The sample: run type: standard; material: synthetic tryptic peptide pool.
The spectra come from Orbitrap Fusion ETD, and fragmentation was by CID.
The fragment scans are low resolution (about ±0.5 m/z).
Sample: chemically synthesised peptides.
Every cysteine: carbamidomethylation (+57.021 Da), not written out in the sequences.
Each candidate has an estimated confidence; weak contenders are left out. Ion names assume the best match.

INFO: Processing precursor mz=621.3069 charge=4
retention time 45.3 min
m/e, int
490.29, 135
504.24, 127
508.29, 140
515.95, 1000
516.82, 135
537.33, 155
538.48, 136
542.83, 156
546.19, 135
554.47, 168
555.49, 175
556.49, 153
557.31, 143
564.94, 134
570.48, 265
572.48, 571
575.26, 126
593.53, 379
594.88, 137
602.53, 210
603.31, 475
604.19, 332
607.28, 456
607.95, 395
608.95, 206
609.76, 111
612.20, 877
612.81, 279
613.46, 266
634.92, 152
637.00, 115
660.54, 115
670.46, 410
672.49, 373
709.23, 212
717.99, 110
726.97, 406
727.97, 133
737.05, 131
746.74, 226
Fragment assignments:
504.24: y4+
575.26: y5+ +A
607.95: y11++
672.49: y12++ +E
737.05: y13++ +E
634.92: b11++
670.46: b12++ +A
726.97: b13++ +L
Possible sequences:
#1 SELEHSVDLEEALGRLEAAEER (prob. 0.90)
Chemical formula: C103H168N30O41
Calculated monoisotopic mass: 2481.1983 Da
Precursor mass error: +0.1 ppm
Intensity explained: 20%
Bonds covered: 7 of 21
Observed mass: 2481.198 Da
Stretches of unproven order: S1-L9, G14-E17, A19-R22